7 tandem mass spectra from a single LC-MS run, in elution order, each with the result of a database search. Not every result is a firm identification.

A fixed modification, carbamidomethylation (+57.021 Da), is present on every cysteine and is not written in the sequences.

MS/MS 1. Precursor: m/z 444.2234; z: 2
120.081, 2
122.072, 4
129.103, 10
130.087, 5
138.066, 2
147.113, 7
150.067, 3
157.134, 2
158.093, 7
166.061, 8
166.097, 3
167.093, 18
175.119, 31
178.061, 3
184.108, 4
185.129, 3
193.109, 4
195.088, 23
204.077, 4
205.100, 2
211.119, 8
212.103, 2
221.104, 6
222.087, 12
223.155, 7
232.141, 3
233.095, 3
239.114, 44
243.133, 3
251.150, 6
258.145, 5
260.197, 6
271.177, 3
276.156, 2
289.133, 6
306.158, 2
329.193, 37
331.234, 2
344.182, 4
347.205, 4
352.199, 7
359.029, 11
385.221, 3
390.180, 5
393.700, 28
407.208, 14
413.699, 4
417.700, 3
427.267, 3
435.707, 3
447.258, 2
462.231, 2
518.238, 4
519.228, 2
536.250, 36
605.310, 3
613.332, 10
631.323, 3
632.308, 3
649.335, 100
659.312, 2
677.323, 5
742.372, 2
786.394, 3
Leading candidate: THLETMR
Assignment confidence: near certain
Peak labels:
120.081, 2 = unassigned
122.072, 4 = unassigned
129.103, 10 = unassigned
130.087, 5 = unassigned
138.066, 2 = unassigned
147.113, 7 = unassigned
150.067, 3 = unassigned
157.134, 2 = unassigned
158.093, 7 = y1-NH3
166.061, 8 = unassigned
166.097, 3 = unassigned
167.093, 18 = unassigned
175.119, 31 = y1
178.061, 3 = unassigned
184.108, 4 = unassigned
185.129, 3 = unassigned
193.109, 4 = unassigned
195.088, 23 = unassigned
204.077, 4 = unassigned
205.100, 2 = int TM-CO
211.119, 8 = a2
212.103, 2 = unassigned
221.104, 6 = b2-H2O
222.087, 12 = unassigned
223.155, 7 = int HL-CO
232.141, 3 = unassigned
233.095, 3 = int TM
239.114, 44 = b2
243.133, 3 = int LE
251.150, 6 = int HL
258.145, 5 = unassigned
260.197, 6 = unassigned
271.177, 3 = unassigned
276.156, 2 = unassigned
289.133, 6 = y2-NH3
306.158, 2 = y2
329.193, 37 = unassigned
331.234, 2 = unassigned
344.182, 4 = int LET
347.205, 4 = unassigned
352.199, 7 = b3
359.029, 11 = unassigned
385.221, 3 = unassigned
390.180, 5 = y3-NH3
393.700, 28 = y6(2+)
407.208, 14 = y3
413.699, 4 = unassigned
417.700, 3 = unassigned
427.267, 3 = unassigned
435.707, 3 = parent-NH3(2+)
447.258, 2 = unassigned
462.231, 2 = unassigned
518.238, 4 = y4-H2O
519.228, 2 = y4-NH3
536.250, 36 = y4
605.310, 3 = unassigned
613.332, 10 = unassigned
631.323, 3 = y5-H2O
632.308, 3 = y5-NH3
649.335, 100 = y5
659.312, 2 = unassigned
677.323, 5 = unassigned
742.372, 2 = unassigned
786.394, 3 = y6

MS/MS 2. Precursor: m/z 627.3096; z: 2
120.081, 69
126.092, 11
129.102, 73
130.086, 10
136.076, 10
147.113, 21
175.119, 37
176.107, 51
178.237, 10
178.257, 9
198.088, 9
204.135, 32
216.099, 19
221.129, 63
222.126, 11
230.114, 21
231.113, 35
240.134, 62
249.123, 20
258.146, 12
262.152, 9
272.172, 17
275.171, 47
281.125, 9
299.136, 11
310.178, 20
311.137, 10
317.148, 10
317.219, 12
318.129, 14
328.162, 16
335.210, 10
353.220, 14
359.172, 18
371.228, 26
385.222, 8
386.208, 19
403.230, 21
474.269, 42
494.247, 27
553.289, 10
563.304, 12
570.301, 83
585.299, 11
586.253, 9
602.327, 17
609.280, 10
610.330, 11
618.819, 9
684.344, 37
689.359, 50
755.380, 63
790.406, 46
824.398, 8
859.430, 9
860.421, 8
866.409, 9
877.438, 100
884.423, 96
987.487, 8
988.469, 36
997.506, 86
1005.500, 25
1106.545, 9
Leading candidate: FTQSTSQAQAGK
Assignment confidence: near certain
Peak labels:
120.081, 69 = imm. F
126.092, 11 = unassigned
129.102, 73 = y1-H2O
130.086, 10 = y1-NH3
136.076, 10 = unassigned
147.113, 21 = y1
175.119, 37 = unassigned
176.107, 51 = unassigned
178.237, 10 = unassigned
178.257, 9 = unassigned
198.088, 9 = int QS-H2O
204.135, 32 = y2
216.099, 19 = int QS
221.129, 63 = a2
222.126, 11 = unassigned
230.114, 21 = int TQ
231.113, 35 = b2-H2O
240.134, 62 = unassigned
249.123, 20 = b2
258.146, 12 = y3-NH3
262.152, 9 = unassigned
272.172, 17 = unassigned
275.171, 47 = y3
281.125, 9 = unassigned
299.136, 11 = int TQS-H2O
310.178, 20 = unassigned
311.137, 10 = unassigned
317.148, 10 = int TQS
317.219, 12 = unassigned
318.129, 14 = unassigned
328.162, 16 = int QAQ
335.210, 10 = unassigned
353.220, 14 = unassigned
359.172, 18 = b3-H2O
371.228, 26 = unassigned
385.222, 8 = y4-H2O
386.208, 19 = y4-NH3
403.230, 21 = y4
474.269, 42 = y5
494.247, 27 = y10-H2O(2+)
553.289, 10 = unassigned
563.304, 12 = unassigned
570.301, 83 = unassigned
585.299, 11 = y6-NH3
586.253, 9 = unassigned
602.327, 17 = y6
609.280, 10 = unassigned
610.330, 11 = unassigned
618.819, 9 = unassigned
684.344, 37 = unassigned
689.359, 50 = y7
755.380, 63 = unassigned
790.406, 46 = y8
824.398, 8 = unassigned
859.430, 9 = y9-H2O
860.421, 8 = unassigned
866.409, 9 = unassigned
877.438, 100 = y9
884.423, 96 = unassigned
987.487, 8 = y10-H2O
988.469, 36 = y10-NH3
997.506, 86 = unassigned
1005.500, 25 = y10
1106.545, 9 = y11

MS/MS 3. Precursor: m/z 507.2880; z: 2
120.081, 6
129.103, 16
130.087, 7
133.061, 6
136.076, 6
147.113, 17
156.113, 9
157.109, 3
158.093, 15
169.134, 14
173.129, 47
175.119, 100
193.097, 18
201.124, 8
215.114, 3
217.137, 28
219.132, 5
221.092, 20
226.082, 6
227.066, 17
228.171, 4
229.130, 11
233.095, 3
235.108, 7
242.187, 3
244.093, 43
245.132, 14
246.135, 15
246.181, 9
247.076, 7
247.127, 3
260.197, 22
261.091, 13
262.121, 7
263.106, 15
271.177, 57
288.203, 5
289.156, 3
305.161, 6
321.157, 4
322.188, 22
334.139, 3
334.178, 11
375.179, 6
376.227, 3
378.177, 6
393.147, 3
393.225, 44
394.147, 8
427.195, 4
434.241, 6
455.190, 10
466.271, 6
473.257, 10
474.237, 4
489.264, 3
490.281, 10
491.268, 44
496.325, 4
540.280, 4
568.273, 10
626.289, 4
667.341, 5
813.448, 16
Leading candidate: TVTTDHIVK
Assignment confidence: very likely
Peak labels:
120.081, 6 = unassigned
129.103, 16 = y1-H2O
130.087, 7 = y1-NH3
133.061, 6 = unassigned
136.076, 6 = unassigned
147.113, 17 = y1
156.113, 9 = unassigned
157.109, 3 = unassigned
158.093, 15 = unassigned
169.134, 14 = unassigned
173.129, 47 = a2
175.119, 100 = unassigned
193.097, 18 = unassigned
201.124, 8 = b2
215.114, 3 = unassigned
217.137, 28 = unassigned
219.132, 5 = unassigned
221.092, 20 = unassigned
226.082, 6 = unassigned
227.066, 17 = unassigned
228.171, 4 = y2-H2O
229.130, 11 = unassigned
233.095, 3 = unassigned
235.108, 7 = unassigned
242.187, 3 = unassigned
244.093, 43 = unassigned
245.132, 14 = unassigned
246.135, 15 = unassigned
246.181, 9 = y2
247.076, 7 = unassigned
247.127, 3 = unassigned
260.197, 22 = unassigned
261.091, 13 = unassigned
262.121, 7 = unassigned
263.106, 15 = unassigned
271.177, 57 = unassigned
288.203, 5 = unassigned
289.156, 3 = unassigned
305.161, 6 = unassigned
321.157, 4 = unassigned
322.188, 22 = unassigned
334.139, 3 = unassigned
334.178, 11 = unassigned
375.179, 6 = unassigned
376.227, 3 = unassigned
378.177, 6 = unassigned
393.147, 3 = unassigned
393.225, 44 = unassigned
394.147, 8 = unassigned
427.195, 4 = unassigned
434.241, 6 = unassigned
455.190, 10 = unassigned
466.271, 6 = unassigned
473.257, 10 = unassigned
474.237, 4 = unassigned
489.264, 3 = unassigned
490.281, 10 = unassigned
491.268, 44 = unassigned
496.325, 4 = y4
540.280, 4 = unassigned
568.273, 10 = unassigned
626.289, 4 = unassigned
667.341, 5 = unassigned
813.448, 16 = y7

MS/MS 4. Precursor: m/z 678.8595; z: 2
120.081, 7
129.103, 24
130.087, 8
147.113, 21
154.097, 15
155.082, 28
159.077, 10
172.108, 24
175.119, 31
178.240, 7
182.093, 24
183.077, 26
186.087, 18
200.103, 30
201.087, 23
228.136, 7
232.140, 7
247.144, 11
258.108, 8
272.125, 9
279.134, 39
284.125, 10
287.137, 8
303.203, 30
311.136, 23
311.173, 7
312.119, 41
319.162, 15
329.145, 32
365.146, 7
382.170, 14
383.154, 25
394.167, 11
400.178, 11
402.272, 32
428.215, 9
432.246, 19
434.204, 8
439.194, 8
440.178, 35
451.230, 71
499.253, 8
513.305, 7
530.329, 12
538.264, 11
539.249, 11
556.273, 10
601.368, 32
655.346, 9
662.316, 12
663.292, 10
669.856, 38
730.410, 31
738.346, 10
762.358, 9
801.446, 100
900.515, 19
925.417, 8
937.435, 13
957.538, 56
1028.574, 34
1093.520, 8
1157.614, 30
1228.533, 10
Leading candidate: QAEAGVAEAQVGVK
Assignment confidence: near certain
Peak labels:
120.081, 7 = unassigned
129.103, 24 = y1-H2O
130.087, 8 = y1-NH3
147.113, 21 = y1
154.097, 15 = unassigned
155.082, 28 = unassigned
159.077, 10 = unassigned
172.108, 24 = a2
175.119, 31 = unassigned
178.240, 7 = unassigned
182.093, 24 = b2-H2O
183.077, 26 = b2-NH3
186.087, 18 = unassigned
200.103, 30 = b2
201.087, 23 = int AE
228.136, 7 = int QV
232.140, 7 = unassigned
247.144, 11 = unassigned
258.108, 8 = int EAG
272.125, 9 = int AEA
279.134, 39 = unassigned
284.125, 10 = unassigned
287.137, 8 = unassigned
303.203, 30 = y3
311.136, 23 = b3-H2O
311.173, 7 = unassigned
312.119, 41 = b3-NH3
319.162, 15 = unassigned
329.145, 32 = b3
365.146, 7 = unassigned
382.170, 14 = b4-H2O
383.154, 25 = b4-NH3
394.167, 11 = unassigned
400.178, 11 = unassigned
402.272, 32 = y4
428.215, 9 = int EAQV
432.246, 19 = unassigned
434.204, 8 = unassigned
439.194, 8 = b5-H2O
440.178, 35 = b5-NH3
451.230, 71 = unassigned
499.253, 8 = unassigned
513.305, 7 = y5-NH3
530.329, 12 = y5
538.264, 11 = b6-H2O
539.249, 11 = b6-NH3
556.273, 10 = b6
601.368, 32 = y6
655.346, 9 = unassigned
662.316, 12 = unassigned
663.292, 10 = unassigned
669.856, 38 = parent-H2O(2+)
730.410, 31 = y7
738.346, 10 = b8-H2O
762.358, 9 = unassigned
801.446, 100 = y8
900.515, 19 = y9
925.417, 8 = unassigned
937.435, 13 = b10-H2O
957.538, 56 = y10
1028.574, 34 = y11
1093.520, 8 = b12-H2O
1157.614, 30 = y12
1228.533, 10 = unassigned

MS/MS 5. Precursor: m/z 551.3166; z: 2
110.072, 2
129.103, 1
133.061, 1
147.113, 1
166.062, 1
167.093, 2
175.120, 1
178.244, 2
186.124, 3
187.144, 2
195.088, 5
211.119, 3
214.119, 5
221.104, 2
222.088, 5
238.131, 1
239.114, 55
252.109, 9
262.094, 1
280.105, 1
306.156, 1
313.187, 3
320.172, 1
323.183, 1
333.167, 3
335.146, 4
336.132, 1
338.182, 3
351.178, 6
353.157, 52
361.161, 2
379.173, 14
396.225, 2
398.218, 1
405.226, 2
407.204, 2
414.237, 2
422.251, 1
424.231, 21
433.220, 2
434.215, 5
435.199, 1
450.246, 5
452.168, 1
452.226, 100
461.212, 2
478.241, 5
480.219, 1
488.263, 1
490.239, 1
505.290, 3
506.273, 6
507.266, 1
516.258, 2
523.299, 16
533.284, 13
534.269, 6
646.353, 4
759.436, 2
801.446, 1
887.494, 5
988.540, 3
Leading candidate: ITGALGEATLR
Assignment confidence: very likely
Peak labels:
110.072, 2 = unassigned
129.103, 1 = unassigned
133.061, 1 = unassigned
147.113, 1 = unassigned
166.062, 1 = unassigned
167.093, 2 = unassigned
175.120, 1 = y1
178.244, 2 = unassigned
186.124, 3 = unassigned
187.144, 2 = a2
195.088, 5 = unassigned
211.119, 3 = unassigned
214.119, 5 = unassigned
221.104, 2 = unassigned
222.088, 5 = unassigned
238.131, 1 = unassigned
239.114, 55 = unassigned
252.109, 9 = unassigned
262.094, 1 = unassigned
280.105, 1 = unassigned
306.156, 1 = unassigned
313.187, 3 = unassigned
320.172, 1 = unassigned
323.183, 1 = unassigned
333.167, 3 = unassigned
335.146, 4 = unassigned
336.132, 1 = unassigned
338.182, 3 = unassigned
351.178, 6 = unassigned
353.157, 52 = unassigned
361.161, 2 = unassigned
379.173, 14 = unassigned
396.225, 2 = unassigned
398.218, 1 = unassigned
405.226, 2 = unassigned
407.204, 2 = unassigned
414.237, 2 = unassigned
422.251, 1 = unassigned
424.231, 21 = unassigned
433.220, 2 = unassigned
434.215, 5 = unassigned
435.199, 1 = unassigned
450.246, 5 = unassigned
452.168, 1 = unassigned
452.226, 100 = unassigned
461.212, 2 = unassigned
478.241, 5 = unassigned
480.219, 1 = unassigned
488.263, 1 = unassigned
490.239, 1 = unassigned
505.290, 3 = unassigned
506.273, 6 = unassigned
507.266, 1 = unassigned
516.258, 2 = unassigned
523.299, 16 = unassigned
533.284, 13 = unassigned
534.269, 6 = unassigned
646.353, 4 = y6
759.436, 2 = y7
801.446, 1 = unassigned
887.494, 5 = y9
988.540, 3 = y10

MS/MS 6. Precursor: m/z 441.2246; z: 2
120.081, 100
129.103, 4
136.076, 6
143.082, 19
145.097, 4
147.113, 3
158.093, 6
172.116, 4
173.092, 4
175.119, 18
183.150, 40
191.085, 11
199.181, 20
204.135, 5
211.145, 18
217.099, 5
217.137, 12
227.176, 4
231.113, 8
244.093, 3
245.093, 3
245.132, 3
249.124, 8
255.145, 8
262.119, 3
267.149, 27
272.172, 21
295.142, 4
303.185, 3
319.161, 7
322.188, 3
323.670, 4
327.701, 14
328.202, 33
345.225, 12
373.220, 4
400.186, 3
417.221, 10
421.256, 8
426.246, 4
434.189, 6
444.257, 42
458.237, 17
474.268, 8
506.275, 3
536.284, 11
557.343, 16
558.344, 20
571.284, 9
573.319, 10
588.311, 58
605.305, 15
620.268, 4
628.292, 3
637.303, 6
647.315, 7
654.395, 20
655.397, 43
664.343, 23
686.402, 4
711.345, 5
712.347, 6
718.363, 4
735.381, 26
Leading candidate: MLMLM[Oxidation]AR
Assignment confidence: likely
Other contenders: MLM[Oxidation]LMAR - long shot
Positional isomers that this scan does not fully resolve.
Peak labels (first sequence):
120.081, 100 = unassigned
129.103, 4 = unassigned
136.076, 6 = unassigned
143.082, 19 = unassigned
145.097, 4 = unassigned
147.113, 3 = unassigned
158.093, 6 = y1-NH3
172.116, 4 = unassigned
173.092, 4 = unassigned
175.119, 18 = y1
183.150, 40 = unassigned
191.085, 11 = unassigned
199.181, 20 = unassigned
204.135, 5 = unassigned
211.145, 18 = unassigned
217.099, 5 = unassigned
217.137, 12 = a2
227.176, 4 = unassigned
231.113, 8 = unassigned
244.093, 3 = unassigned
245.093, 3 = unassigned
245.132, 3 = b2
249.124, 8 = unassigned
255.145, 8 = unassigned
262.119, 3 = unassigned
267.149, 27 = unassigned
272.172, 21 = unassigned
295.142, 4 = unassigned
303.185, 3 = unassigned
319.161, 7 = y5(2+)
322.188, 3 = unassigned
323.670, 4 = unassigned
327.701, 14 = unassigned
328.202, 33 = unassigned
345.225, 12 = unassigned
373.220, 4 = unassigned
400.186, 3 = unassigned
417.221, 10 = unassigned
421.256, 8 = unassigned
426.246, 4 = unassigned
434.189, 6 = unassigned
444.257, 42 = unassigned
458.237, 17 = unassigned
474.268, 8 = unassigned
506.275, 3 = y4
536.284, 11 = unassigned
557.343, 16 = unassigned
558.344, 20 = unassigned
571.284, 9 = unassigned
573.319, 10 = y5-CH4SO
588.311, 58 = unassigned
605.305, 15 = unassigned
620.268, 4 = unassigned
628.292, 3 = unassigned
637.303, 6 = unassigned
647.315, 7 = unassigned
654.395, 20 = unassigned
655.397, 43 = unassigned
664.343, 23 = unassigned
686.402, 4 = y6-CH4SO
711.345, 5 = unassigned
712.347, 6 = unassigned
718.363, 4 = unassigned
735.381, 26 = unassigned
Likely also present: LLPIATPR, charge 2, m/z 440.78; its peaks: b2 227.176, y2 272.172, y3 373.220, y4 444.257, y5 557.343, y6 654.395

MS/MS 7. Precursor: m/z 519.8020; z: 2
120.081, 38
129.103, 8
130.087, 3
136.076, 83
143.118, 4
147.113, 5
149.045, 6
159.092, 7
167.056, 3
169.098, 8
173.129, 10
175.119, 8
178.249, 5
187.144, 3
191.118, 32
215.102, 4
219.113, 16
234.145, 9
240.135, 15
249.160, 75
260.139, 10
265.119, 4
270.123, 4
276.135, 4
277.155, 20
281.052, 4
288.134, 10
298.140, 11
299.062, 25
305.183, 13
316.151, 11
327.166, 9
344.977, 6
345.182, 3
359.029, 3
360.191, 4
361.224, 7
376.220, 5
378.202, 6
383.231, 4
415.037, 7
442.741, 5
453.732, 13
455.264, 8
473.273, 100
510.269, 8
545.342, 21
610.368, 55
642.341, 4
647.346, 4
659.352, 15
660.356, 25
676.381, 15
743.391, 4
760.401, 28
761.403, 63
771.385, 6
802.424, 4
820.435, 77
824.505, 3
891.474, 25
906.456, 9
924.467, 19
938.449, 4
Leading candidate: VDTIPGIPAR
Assignment confidence: very likely
Peak labels:
120.081, 38 = unassigned
129.103, 8 = unassigned
130.087, 3 = unassigned
136.076, 83 = unassigned
143.118, 4 = unassigned
147.113, 5 = unassigned
149.045, 6 = unassigned
159.092, 7 = unassigned
167.056, 3 = unassigned
169.098, 8 = unassigned
173.129, 10 = unassigned
175.119, 8 = y1
178.249, 5 = unassigned
187.144, 3 = unassigned
191.118, 32 = unassigned
215.102, 4 = b2
219.113, 16 = unassigned
234.145, 9 = unassigned
240.135, 15 = unassigned
249.160, 75 = unassigned
260.139, 10 = unassigned
265.119, 4 = unassigned
270.123, 4 = unassigned
276.135, 4 = unassigned
277.155, 20 = unassigned
281.052, 4 = unassigned
288.134, 10 = unassigned
298.140, 11 = b3-H2O
299.062, 25 = unassigned
305.183, 13 = unassigned
316.151, 11 = b3
327.166, 9 = unassigned
344.977, 6 = unassigned
345.182, 3 = unassigned
359.029, 3 = unassigned
360.191, 4 = unassigned
361.224, 7 = unassigned
376.220, 5 = unassigned
378.202, 6 = unassigned
383.231, 4 = unassigned
415.037, 7 = unassigned
442.741, 5 = unassigned
453.732, 13 = unassigned
455.264, 8 = unassigned
473.273, 100 = unassigned
510.269, 8 = unassigned
545.342, 21 = unassigned
610.368, 55 = y6
642.341, 4 = unassigned
647.346, 4 = unassigned
659.352, 15 = unassigned
660.356, 25 = unassigned
676.381, 15 = unassigned
743.391, 4 = unassigned
760.401, 28 = unassigned
761.403, 63 = unassigned
771.385, 6 = unassigned
802.424, 4 = unassigned
820.435, 77 = unassigned
824.505, 3 = y8
891.474, 25 = unassigned
906.456, 9 = unassigned
924.467, 19 = unassigned
938.449, 4 = unassigned
Likely also present: LYTWPAASK, charge 2, m/z 518.78; its peaks: y1 147.113, y2 234.145, b2 277.155, y3 305.183, y4 376.220, b3 378.202, y5 473.273, y6 659.352, y7 760.401

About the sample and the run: The specimen is from Moorella thermoacetica ATCC 39073. Sample conditions: strain: ATCC 39073. Protease used: trypsin. For these measurements the instrument was Orbitrap Fusion Lumos and fragmentation was done by HCD.